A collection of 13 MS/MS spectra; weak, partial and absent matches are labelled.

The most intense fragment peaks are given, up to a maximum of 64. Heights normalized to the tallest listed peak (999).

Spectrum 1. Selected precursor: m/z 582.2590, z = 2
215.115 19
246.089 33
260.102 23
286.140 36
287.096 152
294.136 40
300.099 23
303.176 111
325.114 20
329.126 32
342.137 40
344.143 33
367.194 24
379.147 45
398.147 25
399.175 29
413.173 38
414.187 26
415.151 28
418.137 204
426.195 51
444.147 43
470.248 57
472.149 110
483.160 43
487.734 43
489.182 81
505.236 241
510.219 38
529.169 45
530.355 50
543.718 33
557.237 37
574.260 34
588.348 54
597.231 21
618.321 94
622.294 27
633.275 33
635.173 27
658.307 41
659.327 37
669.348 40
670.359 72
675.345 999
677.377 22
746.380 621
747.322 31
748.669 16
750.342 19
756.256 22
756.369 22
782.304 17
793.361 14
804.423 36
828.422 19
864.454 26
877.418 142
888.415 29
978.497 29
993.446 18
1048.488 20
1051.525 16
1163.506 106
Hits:
- N(deam)GNMAGISDQR (confidence 95%)
- NGN(deam)MAGISDQR (confidence 5%)
Mods: deamidation on N1 | Intensity explained: 66% | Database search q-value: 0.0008
Assigned peaks (best match):
| m/z | ion |
|---|---|
| 246.089 | internal-NM |
| 287.096 | b(3) |
| 303.176 | y(2) |
| 418.137 | b(4) |
| 472.149 | b(5)-NH3 |
| 489.182 | b(5) |
| 505.236 | y(4) |
| 529.169 | b(6)-NH3 |
| 618.321 | y(5) |
| 658.307 | y(6)-NH3 |
| 675.345 | y(6) |
| 746.380 | y(7) |
| 877.418 | y(8) |
| 1048.488 | y(10) |
| 1163.506 | prec |

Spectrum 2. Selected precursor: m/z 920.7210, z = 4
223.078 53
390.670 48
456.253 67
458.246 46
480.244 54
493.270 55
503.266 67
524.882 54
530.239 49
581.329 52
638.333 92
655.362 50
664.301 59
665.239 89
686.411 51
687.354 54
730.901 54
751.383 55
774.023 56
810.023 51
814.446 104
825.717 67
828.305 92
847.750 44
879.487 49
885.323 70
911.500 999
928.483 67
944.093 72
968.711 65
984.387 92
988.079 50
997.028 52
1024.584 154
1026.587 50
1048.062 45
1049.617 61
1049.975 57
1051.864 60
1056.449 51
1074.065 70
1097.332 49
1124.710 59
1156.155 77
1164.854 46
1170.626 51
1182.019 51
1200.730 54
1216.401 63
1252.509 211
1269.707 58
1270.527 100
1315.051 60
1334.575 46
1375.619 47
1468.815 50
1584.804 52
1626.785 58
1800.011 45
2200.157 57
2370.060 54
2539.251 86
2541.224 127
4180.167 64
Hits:
- C(cys)VASNAYGVAQSVVNLSVHGPPTVSVLPEGPVWVK (confidence 35%)
- something else (confidence 65%)
Assigned peaks:
| m/z | ion |
|---|---|
| 456.253 | y(8)^2+ |
| 480.244 | internal-PEGPV |
| 581.329 | internal-PPTVSV |
| 665.239 | b(6) |
| 814.446 | y(7) |
| 828.305 | b(7) |
| 885.323 | b(8) |
| 911.500 | y(8) |
| 984.387 | b(9) |
| 1024.584 | y(9) |
| 1156.155 | y(22)^2+ |
| 1252.509 | b(12)-H2O |
| 1270.527 | b(12) |

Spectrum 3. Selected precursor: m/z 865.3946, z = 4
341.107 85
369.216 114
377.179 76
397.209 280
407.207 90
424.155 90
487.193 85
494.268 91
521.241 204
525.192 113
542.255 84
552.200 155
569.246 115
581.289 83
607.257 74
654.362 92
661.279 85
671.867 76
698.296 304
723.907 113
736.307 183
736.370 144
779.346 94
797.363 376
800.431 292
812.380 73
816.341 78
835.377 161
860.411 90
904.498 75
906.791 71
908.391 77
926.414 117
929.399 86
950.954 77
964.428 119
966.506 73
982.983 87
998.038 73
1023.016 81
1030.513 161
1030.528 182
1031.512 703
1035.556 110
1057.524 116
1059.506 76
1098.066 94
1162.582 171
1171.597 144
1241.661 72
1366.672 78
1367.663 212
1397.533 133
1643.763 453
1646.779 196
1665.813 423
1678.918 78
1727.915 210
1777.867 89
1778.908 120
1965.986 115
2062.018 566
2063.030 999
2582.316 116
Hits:
- SHC(cam)IAEVEND(-h2o)EMPADLPSLAADFVESKDVC(cam)K (confidence 25%)
- SHC(cam)IAEVENDE(-h2o)MPADLPSLAADFVESKDVC(cam)K (confidence 10%)
- something else (confidence 65%)
Assigned peaks (best match):
| m/z | ion |
|---|---|
| 369.216 | internal-PSLA |
| 397.209 | internal-PADL |
| 521.241 | y(4) |
| 569.246 | b(5) |
| 698.296 | b(6) |
| 736.370 | y(6) |
| 779.346 | b(7)-H2O |
| 797.363 | b(7) |
| 908.391 | b(8)-H2O |
| 926.414 | b(8) |
| 982.983 | y(18)^2+ |
| 1023.016 | y(19)-NH3^2+ |
| 1031.512 | y(19)^2+ |
| 1397.533 | b(12) |
| 1665.813 | y(15) |
| 1778.908 | y(16) |
| 2062.018 | y(19) |
| 2063.030 | y(19) iso1 |

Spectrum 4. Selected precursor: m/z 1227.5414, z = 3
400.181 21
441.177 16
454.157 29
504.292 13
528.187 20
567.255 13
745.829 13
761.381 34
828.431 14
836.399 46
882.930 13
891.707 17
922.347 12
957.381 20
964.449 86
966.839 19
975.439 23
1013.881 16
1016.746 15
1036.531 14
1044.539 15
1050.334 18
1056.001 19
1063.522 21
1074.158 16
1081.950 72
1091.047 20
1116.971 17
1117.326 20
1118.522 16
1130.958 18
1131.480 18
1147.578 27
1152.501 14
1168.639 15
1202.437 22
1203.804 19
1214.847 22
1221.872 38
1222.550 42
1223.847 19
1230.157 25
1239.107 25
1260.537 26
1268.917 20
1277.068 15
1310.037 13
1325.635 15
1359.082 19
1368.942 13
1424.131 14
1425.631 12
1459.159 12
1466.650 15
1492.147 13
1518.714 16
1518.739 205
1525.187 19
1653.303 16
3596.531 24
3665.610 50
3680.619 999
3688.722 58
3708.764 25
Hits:
- GGYYYYHNLETQEGGWDEPPNFVQN(deam)SMQLSR (confidence 40%)
- GGYYYYHNLETQEGGWDEPPNFVQNSMQ(deam)LSR (confidence 15%)
- something else (confidence 45%)
Assigned peaks (best match):
| m/z | ion |
|---|---|
| 441.177 | b(4) |
| 836.399 | y(7) |
| 964.449 | y(8) |
| 1063.522 | y(9) |
| 1081.950 | b(18)^2+ |
| 1131.480 | b(9) |
| 1221.872 | prec-NH3^3+ |
| 1260.537 | b(10) |
| 1359.082 | b(23)^2+ |
| 1518.739 | y(13) |
| 3680.619 | prec |

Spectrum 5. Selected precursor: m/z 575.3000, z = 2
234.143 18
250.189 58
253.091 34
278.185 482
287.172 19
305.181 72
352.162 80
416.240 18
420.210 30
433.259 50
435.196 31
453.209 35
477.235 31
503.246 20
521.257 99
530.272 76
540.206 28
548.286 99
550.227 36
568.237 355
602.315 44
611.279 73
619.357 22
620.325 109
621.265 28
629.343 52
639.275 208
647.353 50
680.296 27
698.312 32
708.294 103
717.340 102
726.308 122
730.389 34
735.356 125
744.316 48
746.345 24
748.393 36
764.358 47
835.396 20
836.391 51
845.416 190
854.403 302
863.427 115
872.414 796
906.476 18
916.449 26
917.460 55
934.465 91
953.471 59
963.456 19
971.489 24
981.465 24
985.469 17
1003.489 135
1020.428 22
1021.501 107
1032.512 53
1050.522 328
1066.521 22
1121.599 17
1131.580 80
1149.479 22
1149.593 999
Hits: unassigned

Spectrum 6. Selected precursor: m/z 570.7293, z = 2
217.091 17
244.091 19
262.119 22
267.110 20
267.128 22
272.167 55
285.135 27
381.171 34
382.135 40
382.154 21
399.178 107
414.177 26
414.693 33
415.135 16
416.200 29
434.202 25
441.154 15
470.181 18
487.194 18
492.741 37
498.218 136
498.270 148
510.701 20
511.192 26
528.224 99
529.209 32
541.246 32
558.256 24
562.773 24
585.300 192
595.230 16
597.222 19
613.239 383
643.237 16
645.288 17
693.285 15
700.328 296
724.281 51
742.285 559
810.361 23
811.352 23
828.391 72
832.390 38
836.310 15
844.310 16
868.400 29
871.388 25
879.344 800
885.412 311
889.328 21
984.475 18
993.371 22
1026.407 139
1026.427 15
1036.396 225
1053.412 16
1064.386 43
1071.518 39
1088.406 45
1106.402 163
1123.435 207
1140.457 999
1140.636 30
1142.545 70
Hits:
- NFHEN(deam)C(cam)YR (confidence 99%)
Mods: deamidation on N5 and carbamidomethylation on C6 | Intensity explained: 57% | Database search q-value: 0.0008
Assigned peaks:
| m/z | ion |
|---|---|
| 262.119 | b(2) |
| 381.171 | b(3)-H2O |
| 382.135 | internal-HEN(deam) |
| 382.154 | b(3)-NH3 |
| 399.178 | b(3) |
| 414.177 | internal-FHE |
| 498.218 | y(3) |
| 511.192 | b(4)-NH3 |
| 528.224 | b(4) |
| 529.209 | internal-FHEN(deam) |
| 595.230 | y(4)-H2O |
| 613.239 | y(4) |
| 643.237 | b(5) |
| 724.281 | y(5)-H2O |
| 742.285 | y(5) |
| 879.344 | y(6) |
| 1026.407 | y(7) |
| 1140.457 | prec |

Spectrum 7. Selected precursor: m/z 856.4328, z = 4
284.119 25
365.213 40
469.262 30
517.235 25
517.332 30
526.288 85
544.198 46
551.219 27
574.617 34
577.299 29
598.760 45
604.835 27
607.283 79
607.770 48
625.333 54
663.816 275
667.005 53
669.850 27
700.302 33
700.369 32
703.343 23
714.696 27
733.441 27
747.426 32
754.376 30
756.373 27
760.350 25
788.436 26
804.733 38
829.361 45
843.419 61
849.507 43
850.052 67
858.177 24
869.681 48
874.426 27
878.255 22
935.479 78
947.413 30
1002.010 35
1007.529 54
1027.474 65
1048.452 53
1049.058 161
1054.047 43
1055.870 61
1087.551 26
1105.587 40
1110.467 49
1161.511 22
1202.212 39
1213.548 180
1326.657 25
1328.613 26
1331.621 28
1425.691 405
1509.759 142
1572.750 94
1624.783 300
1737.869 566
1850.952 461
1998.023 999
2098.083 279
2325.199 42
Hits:
- YPPPAVESDAADIVFLIDSSEGVRPD(-h2o)GFAHIR (confidence 20%)
- YPPPAVESDAADIVFLIDSSE(-h2o)GVRPDGFAHIR (confidence 10%)
- something else (confidence 70%)
Assigned peaks (best match):
| m/z | ion |
|---|---|
| 625.333 | b(6) |
| 754.376 | b(7) |
| 1027.474 | b(10) |
| 1049.058 | y(19)^2+ |
| 1105.587 | y(20)^2+ |
| 1213.548 | b(12) |
| 1326.657 | y(25)-NH3^2+ |
| 1425.691 | b(14) |
| 1509.759 | y(14) |
| 1572.750 | b(15) |
| 1624.783 | y(15) |
| 1737.869 | y(16) |
| 1850.952 | y(17) |
| 1998.023 | y(18) |
| 2325.199 | y(21) |

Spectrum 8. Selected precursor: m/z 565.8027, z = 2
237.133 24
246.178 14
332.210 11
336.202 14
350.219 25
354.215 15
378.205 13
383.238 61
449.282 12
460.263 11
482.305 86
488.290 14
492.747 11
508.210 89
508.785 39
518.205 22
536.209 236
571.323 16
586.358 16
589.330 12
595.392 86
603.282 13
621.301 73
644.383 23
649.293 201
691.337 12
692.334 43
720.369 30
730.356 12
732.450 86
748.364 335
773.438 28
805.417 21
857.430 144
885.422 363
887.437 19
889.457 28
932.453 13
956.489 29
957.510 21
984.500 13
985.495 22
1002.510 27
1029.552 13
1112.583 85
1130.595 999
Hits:
- ET(-h2o)GEHLVHVK (confidence 40%)
- ETGE(-h2o)HLVHVK (confidence 25%)
- E(-h2o)TGEHLVHVK (confidence 25%)
Assigned peaks (best match):
| m/z | ion |
|---|---|
| 237.133 | internal-VH |
| 246.178 | y(2) |
| 336.202 | internal-VHV |
| 350.219 | internal-HLV |
| 383.238 | y(3) |
| 482.305 | y(4) |
| 492.747 | b(9)^2+ |
| 508.210 | a(5) |
| 518.205 | b(5)-H2O |
| 536.209 | b(5) |
| 595.392 | y(5) |
| 621.301 | a(6) |
| 649.293 | b(6) |
| 720.369 | a(7) |
| 730.356 | b(7)-H2O |
| 732.450 | y(6) |
| 748.364 | b(7) |
| 857.430 | a(8) |
| 885.422 | b(8) |
| 956.489 | a(9) |
| 984.500 | b(9) |
| 1130.595 | prec |

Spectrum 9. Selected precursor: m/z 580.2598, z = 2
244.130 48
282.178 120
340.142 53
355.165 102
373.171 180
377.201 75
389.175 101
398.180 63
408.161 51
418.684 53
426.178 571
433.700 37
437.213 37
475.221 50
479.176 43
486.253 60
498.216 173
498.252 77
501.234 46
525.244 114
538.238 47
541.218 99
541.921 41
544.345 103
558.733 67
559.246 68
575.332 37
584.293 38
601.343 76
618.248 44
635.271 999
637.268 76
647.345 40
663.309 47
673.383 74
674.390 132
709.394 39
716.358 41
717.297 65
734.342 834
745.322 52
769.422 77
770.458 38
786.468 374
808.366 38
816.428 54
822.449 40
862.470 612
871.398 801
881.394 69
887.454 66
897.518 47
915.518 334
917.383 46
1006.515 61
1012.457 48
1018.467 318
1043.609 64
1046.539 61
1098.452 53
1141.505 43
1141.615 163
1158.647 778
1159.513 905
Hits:
- (+26)-DFHVHC(cam)YR (confidence 55%)
- something else (confidence 45%)
Assigned peaks:
| m/z | ion |
|---|---|
| 398.180 | a(3) |
| 408.161 | b(3)-H2O |
| 426.178 | b(3) |
| 498.216 | y(3) |
| 525.244 | b(4) |
| 618.248 | y(4)-NH3 |
| 635.271 | y(4) |
| 734.342 | y(5) |
| 871.398 | y(6) |
| 1018.467 | y(7) |
| 1159.513 | prec |

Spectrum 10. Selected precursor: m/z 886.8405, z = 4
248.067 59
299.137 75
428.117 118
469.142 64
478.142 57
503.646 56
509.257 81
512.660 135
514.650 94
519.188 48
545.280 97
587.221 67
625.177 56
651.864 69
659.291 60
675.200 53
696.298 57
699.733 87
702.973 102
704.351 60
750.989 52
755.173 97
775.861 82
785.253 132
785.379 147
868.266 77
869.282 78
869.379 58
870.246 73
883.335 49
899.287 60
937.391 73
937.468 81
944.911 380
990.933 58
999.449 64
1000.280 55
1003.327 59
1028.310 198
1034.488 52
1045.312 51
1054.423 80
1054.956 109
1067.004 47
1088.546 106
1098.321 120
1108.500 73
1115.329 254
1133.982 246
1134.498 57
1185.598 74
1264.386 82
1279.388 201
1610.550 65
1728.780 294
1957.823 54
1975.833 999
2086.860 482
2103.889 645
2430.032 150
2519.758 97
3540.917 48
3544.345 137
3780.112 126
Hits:
- C(cys)QC(cam)DELC(cam)SYYQSC(cam)C(cam)TDYTAEC(cam)KPQVTR (confidence 35%)
- something else (confidence 65%)
Assigned peaks:
| m/z | ion |
|---|---|
| 509.257 | y(8)^2+ |
| 659.291 | y(16)^3+ |
| 755.173 | b(5) |
| 775.861 | y(13)-H2O^2+ |
| 868.266 | b(6) |
| 944.911 | y(15)^2+ |
| 1028.310 | b(7) |
| 1088.546 | y(9) |
| 1098.321 | b(8)-NH3 |
| 1115.329 | b(8) |
| 1133.982 | y(18)^2+ |
| 1728.780 | y(14) |
| 1957.823 | y(16)-H2O |
| 1975.833 | y(16) |
| 2086.860 | y(17)-NH3 |
| 2103.889 | y(17) |
| 2430.032 | y(19) |
| 3544.345 | prec |

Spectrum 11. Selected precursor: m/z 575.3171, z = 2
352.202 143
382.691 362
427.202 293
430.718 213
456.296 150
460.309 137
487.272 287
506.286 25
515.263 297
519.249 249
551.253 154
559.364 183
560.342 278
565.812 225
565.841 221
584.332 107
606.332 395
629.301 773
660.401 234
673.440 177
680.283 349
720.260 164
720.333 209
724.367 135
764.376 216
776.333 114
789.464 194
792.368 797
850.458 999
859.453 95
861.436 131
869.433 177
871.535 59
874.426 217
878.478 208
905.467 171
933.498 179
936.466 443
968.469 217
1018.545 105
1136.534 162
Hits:
- ITHYNYLIL (confidence 98%)
Mods: none | Intensity explained: 27% | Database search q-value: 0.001
Assigned peaks:
| m/z | ion |
|---|---|
| 352.202 | b(3) |
| 487.272 | a(4) |
| 515.263 | b(4) |
| 629.301 | b(5) |
| 764.376 | a(6) |
| 792.368 | b(6) |
| 905.467 | b(7) |
| 1018.545 | b(8) |

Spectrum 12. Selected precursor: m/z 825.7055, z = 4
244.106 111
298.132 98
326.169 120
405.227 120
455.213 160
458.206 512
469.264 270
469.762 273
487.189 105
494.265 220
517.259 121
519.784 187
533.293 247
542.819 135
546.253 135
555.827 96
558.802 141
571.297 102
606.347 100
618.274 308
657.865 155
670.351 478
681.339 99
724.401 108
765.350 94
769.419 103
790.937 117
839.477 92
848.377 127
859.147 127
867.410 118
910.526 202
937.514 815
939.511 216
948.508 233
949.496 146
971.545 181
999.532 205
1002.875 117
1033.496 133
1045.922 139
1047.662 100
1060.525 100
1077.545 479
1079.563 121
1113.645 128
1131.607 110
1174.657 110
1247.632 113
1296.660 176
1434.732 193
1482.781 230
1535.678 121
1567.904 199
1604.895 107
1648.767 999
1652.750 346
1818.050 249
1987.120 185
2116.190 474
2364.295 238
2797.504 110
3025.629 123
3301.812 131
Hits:
- FKLLSHC(cam)LLVTLAAHLPAEFTPAVHASLDK (confidence 90%)
Mods: carbamidomethylation on C7 | Intensity explained: 32% | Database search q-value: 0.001
Assigned peaks:
| m/z | ion |
|---|---|
| 405.227 | internal-PAVH |
| 469.264 | y(9)^2+ |
| 469.762 | y(9)^2+ iso1 |
| 519.784 | y(10)^2+ |
| 533.293 | y(5) |
| 546.253 | internal-PAEFT |
| 606.347 | b(10)^2+ |
| 670.351 | y(6) |
| 769.419 | y(7) |
| 937.514 | y(9) |
| 971.545 | a(8) |
| 999.532 | b(8) |
| 1131.607 | b(20)^2+ |
| 1296.660 | y(12)-H2O |
| 1482.781 | y(14) |
| 1567.904 | b(14) |
| 1818.050 | b(16) |

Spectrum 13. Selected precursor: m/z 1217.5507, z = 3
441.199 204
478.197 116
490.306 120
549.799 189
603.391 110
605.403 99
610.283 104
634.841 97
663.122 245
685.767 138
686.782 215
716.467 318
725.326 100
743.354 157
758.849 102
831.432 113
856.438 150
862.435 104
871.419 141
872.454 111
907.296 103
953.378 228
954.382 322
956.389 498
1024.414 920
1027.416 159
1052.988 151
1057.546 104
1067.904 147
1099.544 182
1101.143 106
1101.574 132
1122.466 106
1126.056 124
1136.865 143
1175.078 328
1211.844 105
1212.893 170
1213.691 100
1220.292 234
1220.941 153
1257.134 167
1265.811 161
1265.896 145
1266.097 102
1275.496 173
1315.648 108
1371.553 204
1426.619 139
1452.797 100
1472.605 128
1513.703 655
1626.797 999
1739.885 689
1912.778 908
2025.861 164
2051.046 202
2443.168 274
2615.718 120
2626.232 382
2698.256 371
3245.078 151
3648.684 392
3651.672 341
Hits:
- C(cys)SGTEASVVAPPPVVLLPDVETPSEEDC(cam)MFGNGK (confidence 35%)
- something else (confidence 65%)
Assigned peaks:
| m/z | ion |
|---|---|
| 441.199 | internal-PDVE |
| 490.306 | internal-PPPVV |
| 603.391 | internal-PPPVVL |
| 685.767 | y(12)^2+ |
| 953.378 | b(9) |
| 956.389 | y(17)^2+ |
| 1024.414 | b(10) |
| 1513.703 | b(15) |
| 1626.797 | b(16) |
| 1739.885 | b(17) |
| 2051.046 | b(20) |
| 2698.256 | y(25) |

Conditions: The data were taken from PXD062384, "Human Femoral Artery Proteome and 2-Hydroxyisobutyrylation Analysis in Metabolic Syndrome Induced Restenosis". Sampled organism(s): Homo sapiens. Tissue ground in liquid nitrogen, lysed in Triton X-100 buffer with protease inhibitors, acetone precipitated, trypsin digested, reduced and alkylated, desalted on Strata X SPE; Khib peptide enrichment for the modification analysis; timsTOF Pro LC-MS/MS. The protease used was trypsin. Instrument for these spectra: timsTOF Pro. Fragment peaks have been charge-reduced to 1+ wherever their charge could be determined.